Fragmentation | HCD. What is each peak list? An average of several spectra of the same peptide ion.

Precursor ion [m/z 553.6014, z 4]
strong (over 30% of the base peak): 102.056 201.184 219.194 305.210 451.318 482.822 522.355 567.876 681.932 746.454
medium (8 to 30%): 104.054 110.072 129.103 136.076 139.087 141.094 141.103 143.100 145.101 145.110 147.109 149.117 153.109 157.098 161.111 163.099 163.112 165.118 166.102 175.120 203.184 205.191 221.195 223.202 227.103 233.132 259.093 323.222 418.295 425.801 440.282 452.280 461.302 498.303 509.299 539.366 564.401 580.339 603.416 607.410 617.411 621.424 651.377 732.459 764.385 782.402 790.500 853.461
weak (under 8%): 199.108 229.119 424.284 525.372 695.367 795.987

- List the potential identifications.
  (+304.21)-LK(+304.21)NLGVEEVVAK(+304.21)
How sure: 0.99
Other candidates: n/a

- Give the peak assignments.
  immonium E (102.06) | whole tag (305.21) | b1 (418.30) | b2(2+) (425.80) | y1 (451.32) | b3(2+) (482.82) | y2 (522.36) | b4(2+) (539.37) | b5(2+) (567.88) | y3-H2O (603.42) | b6(2+) (617.41) | y3 (621.42) | b7(2+) (681.93) | b8(2+) (746.45) | b9(2+) (795.99)